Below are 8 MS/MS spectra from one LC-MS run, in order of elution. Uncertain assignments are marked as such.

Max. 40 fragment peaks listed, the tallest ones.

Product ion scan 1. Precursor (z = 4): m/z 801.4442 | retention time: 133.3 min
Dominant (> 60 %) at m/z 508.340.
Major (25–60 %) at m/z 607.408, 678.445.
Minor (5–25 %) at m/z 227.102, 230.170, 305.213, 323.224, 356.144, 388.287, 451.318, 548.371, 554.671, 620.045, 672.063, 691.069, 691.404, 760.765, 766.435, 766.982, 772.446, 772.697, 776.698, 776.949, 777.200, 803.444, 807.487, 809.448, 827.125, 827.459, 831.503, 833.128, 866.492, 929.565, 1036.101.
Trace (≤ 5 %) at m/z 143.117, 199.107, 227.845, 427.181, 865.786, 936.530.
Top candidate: [TMTpro]-K[TMTpro]FSK[TMTpro]EEPVS[Phospho]SGPEEAVGK[TMTpro] selected as M+1
Confidence in the match: about even, 50%
Other contenders: [TMTpro]-K[TMTpro]FSK[TMTpro]EEPVSS[Phospho]GPEEAVGK[TMTpro] selected as M+1 (about even, 45%)
Positional isomers that this scan does not fully resolve.
Peak assignments (best match): 199.11 = internal EP-CO, 227.10 = internal EP, 305.21 = whole tag, 356.14 = internal EEP, 427.18 = internal PEEA, 451.32 = y1, 508.34 = y2, 554.67 = b6³⁺, 607.41 = y3, 620.05 = b8³⁺, 678.45 = y4, 766.98 = b5²⁺, 776.70 = precursor-H3PO4⁴⁺, 776.95 = precursor-H3PO4⁴⁺+i, 777.20 = precursor-H3PO4⁴⁺+2i, 807.49 = y5, 831.50 = b6²⁺, 865.79 = b15³⁺, 929.57 = b8²⁺, 936.53 = y6, 1036.10 = b11-H3PO4²⁺

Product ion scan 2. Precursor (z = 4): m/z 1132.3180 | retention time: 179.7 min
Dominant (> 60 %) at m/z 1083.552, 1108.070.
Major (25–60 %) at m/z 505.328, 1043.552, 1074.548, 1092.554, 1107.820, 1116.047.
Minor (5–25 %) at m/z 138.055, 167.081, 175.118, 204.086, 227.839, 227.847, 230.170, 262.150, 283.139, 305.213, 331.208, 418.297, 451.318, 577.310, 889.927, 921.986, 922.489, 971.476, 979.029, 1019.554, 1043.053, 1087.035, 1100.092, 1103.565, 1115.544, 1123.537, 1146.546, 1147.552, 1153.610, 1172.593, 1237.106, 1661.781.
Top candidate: [TMTpro]-K[TMTpro]IS[Phospho]ENSYSLDDLEIGPGQLSSSTFDSEK[TMTpro]NESR selected as M+1
Confidence in the match: less likely, 20%
Other contenders: [TMTpro]-K[TMTpro]ISENS[Phospho]YSLDDLEIGPGQLSSSTFDSEK[TMTpro]NESR selected as M+1 (less likely, 20%); [TMTpro]-K[TMTpro]ISENSYS[Phospho]LDDLEIGPGQLSSSTFDSEK[TMTpro]NESR selected as M+1 (less likely, 15%); something unlisted (about even, 45%)
Positional isomers that this scan does not fully resolve.
Peak assignments (best match): 175.12 = y1, 262.15 = y2, 305.21 = whole tag, 577.31 = y7²⁺, 921.99 = b11-H3PO4²⁺, 922.49 = b11-H3PO4²⁺+i, 1043.05 = b13-H3PO4²⁺, 1043.55 = b13-H3PO4²⁺+i, 1087.04 = y17²⁺, 1115.54 = y18²⁺, 1116.05 = y18²⁺+i, 1153.61 = y7

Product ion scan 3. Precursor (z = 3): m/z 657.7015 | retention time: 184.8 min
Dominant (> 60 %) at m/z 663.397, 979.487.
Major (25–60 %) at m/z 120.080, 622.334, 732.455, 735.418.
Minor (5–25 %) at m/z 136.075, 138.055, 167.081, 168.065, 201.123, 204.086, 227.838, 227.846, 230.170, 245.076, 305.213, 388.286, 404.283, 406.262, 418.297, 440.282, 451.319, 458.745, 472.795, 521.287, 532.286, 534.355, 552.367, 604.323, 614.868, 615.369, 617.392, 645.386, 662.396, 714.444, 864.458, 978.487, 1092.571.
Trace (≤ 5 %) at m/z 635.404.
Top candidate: [TMTpro]-TDTLEDLFPT[Dehydrated]TK[TMTpro]
Confidence in the match: more likely than not, 65%
Other contenders: [TMTpro]-TDTLEDLFPTT[Dehydrated]K[TMTpro] (less likely, 25%)
Positional isomers that this scan does not fully resolve.
Peak assignments (best match): 120.08 = F immonium, 245.08 = internal ED, 305.21 = whole tag, 406.26 = b1, 451.32 = y1, 521.29 = b2, 534.36 = y2-H2O, 552.37 = y2, 604.32 = b3-H2O, 617.39 = y3-H2O, 622.33 = b3, 635.40 = y3, 714.44 = y4-H2O, 732.46 = y4, 735.42 = b4, 864.46 = b5, 979.49 = b6, 1092.57 = b7

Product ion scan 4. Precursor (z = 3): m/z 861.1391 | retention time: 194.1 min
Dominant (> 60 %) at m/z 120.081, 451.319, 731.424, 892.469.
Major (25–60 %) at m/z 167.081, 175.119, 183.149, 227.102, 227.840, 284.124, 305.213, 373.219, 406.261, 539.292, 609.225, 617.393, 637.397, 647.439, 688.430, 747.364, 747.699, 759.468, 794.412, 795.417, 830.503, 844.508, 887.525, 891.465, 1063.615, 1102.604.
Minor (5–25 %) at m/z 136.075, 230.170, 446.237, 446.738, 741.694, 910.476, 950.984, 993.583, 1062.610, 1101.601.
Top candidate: [TMTpro]-ALGAAAAGPELAELQEM[Oxidation]WK[TMTpro] selected as M+1
Confidence in the match: highly likely, 90%
Peak assignments: 284.12 = internal GPE, 305.21 = whole tag, 451.32 = y1, 617.39 = b4, 637.40 = y2, 688.43 = b5, 759.47 = b6, 830.50 = b7, 887.53 = b8

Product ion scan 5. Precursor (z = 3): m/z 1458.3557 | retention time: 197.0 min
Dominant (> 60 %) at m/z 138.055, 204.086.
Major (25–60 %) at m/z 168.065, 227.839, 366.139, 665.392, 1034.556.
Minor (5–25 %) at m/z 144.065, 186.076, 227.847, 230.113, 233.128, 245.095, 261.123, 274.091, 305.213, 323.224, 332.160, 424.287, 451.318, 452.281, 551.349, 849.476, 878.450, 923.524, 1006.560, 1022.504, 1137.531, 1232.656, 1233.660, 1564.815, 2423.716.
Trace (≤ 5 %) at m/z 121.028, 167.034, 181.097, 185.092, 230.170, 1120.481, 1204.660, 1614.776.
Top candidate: [TMTpro]-FVNPSGQPTPYATTQLIQSNLSNNM[Oxidation]NN[Deamidated]GSGDS[Phospho]GEK[TMTpro]
Confidence in the match: highly likely, 85%
Other contenders: something unlisted (less likely, 15%)
Peak assignments: 305.21 = whole tag, 332.16 = internal PYA, 424.29 = a1, 451.32 = y1, 452.28 = b1, 551.35 = b2, 665.39 = b3, 849.48 = b5, 878.45 = y6-H3PO4, 1006.56 = a7, 1022.50 = y8-H3PO4, 1034.56 = b7, 1120.48 = y8, 1137.53 = y9-H3PO4, 1204.66 = a9, 1232.66 = b9, 1233.66 = b9+i

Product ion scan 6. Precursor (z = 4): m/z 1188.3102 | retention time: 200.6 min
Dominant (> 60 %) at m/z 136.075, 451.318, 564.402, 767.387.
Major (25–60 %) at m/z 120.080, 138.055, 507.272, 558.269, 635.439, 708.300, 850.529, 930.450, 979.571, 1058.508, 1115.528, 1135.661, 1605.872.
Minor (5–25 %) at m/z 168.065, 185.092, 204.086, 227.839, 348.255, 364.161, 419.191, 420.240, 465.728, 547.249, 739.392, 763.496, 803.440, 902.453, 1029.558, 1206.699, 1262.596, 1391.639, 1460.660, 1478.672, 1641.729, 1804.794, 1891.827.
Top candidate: [TMTpro]-DSPYYQGFESYYSPSYAQSS[Phospho]PGALNPSSQAGVESQALK[TMTpro] selected as M+1
Confidence in the match: about even, 60%
Other contenders: [TMTpro]-DSPYYQGFESYYSPS[Phospho]YAQSSPGALNPSSQAGVESQALK[TMTpro] selected as M+1 (less likely, 20%); [TMTpro]-DSPYYQGFESYYSPSYAQS[Phospho]SPGALNPSSQAGVESQALK[TMTpro] selected as M+1 (less likely, 15%)
Positional isomers that this scan does not fully resolve.
Peak assignments (best match): 120.08 = F immonium, 136.08 = Y immonium, 185.09 = internal SP, 419.19 = internal PSYA, 420.24 = b1, 451.32 = y1, 507.27 = b2, 547.25 = internal PSYAQ, 564.40 = y2, 635.44 = y3, 739.39 = a4, 763.50 = y4, 767.39 = b4, 803.44 = y13²⁺, 850.53 = y5, 902.45 = a5, 930.45 = b5, 979.57 = y6, 1029.56 = y18²⁺, 1058.51 = b6, 1115.53 = b7, 1135.66 = y8, 1206.70 = y9, 1262.60 = b8, 1391.64 = b9, 1460.66 = b10-H2O, 1478.67 = b10, 1605.87 = y13, 1641.73 = b11, 1804.79 = b12, 1891.83 = b13

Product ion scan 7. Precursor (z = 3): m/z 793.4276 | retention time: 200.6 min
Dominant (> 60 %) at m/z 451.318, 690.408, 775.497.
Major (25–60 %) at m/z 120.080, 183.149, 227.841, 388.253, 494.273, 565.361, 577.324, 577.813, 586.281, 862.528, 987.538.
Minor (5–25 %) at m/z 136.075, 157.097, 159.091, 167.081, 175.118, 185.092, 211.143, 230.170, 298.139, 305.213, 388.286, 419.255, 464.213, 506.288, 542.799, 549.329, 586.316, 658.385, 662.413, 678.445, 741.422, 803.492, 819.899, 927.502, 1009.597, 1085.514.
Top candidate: [TMTpro]-NSAILS[Phospho]DPSVFSPLNK[TMTpro] selected as M+1
Confidence in the match: almost certain, 99%
Peak assignments: 120.08 = F immonium, 157.10 = internal PS-CO, 167.08 = internal PS-H2O, 183.15 = internal PL-CO, 185.09 = internal PS, 211.14 = internal PL, 305.21 = whole tag, 388.25 = y4²⁺, 419.26 = b1, 451.32 = y1, 506.29 = b2, 549.33 = a3, 565.36 = y2, 577.32 = b3, 662.41 = a4, 678.45 = y3, 690.41 = b4, 775.50 = y4, 803.49 = b5, 862.53 = y5, 987.54 = b7-H3PO4, 1009.60 = y6, 1085.51 = b7

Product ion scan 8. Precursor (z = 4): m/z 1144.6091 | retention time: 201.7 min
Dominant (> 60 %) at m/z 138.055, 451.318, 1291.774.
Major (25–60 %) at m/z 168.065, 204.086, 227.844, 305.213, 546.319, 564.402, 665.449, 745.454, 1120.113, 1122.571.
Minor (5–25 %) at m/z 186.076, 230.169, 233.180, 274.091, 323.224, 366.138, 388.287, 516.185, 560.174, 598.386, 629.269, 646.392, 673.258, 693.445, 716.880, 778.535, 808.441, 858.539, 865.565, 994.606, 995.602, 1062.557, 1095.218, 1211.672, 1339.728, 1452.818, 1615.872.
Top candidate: [TMTpro]-TAS[Phospho]PLPLRPDAPVEK[TMTpro]S[Phospho]PEETATQVPSLESLTLK[TMTpro] selected as M+1
Confidence in the match: more likely than not, 70%
Other contenders: [TMTpro]-TAS[Phospho]PLPLRPDAPVEK[TMTpro]SPEET[Phospho]ATQVPSLESLTLK[TMTpro] selected as M+1 (less likely, 10%); [TMTpro]-TAS[Phospho]PLPLRPDAPVEK[TMTpro]SPEETAT[Phospho]QVPSLESLTLK[TMTpro] selected as M+1 (less likely, 10%); something unlisted (less likely, 10%)
Positional isomers that this scan does not fully resolve.
Peak assignments (best match): 305.21 = whole tag, 451.32 = y1, 546.32 = b3-H3PO4, 564.40 = y2, 646.39 = y9²⁺, 665.45 = y3, 716.88 = b10²⁺, 778.54 = y4, 865.57 = y5, 994.61 = y6, 995.60 = y6+i, 1095.22 = b24³⁺, 1291.77 = y9

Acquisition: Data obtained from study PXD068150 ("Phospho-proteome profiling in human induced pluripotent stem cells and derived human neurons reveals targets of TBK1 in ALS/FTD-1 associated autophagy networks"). The origin of the sample is Homo sapiens. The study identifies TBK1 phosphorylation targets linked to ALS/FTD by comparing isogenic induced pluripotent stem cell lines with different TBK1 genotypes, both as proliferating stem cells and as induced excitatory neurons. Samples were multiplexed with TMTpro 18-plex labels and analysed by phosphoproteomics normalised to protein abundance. Proteolytic enzyme: trypsin. Fragmentation = HCD.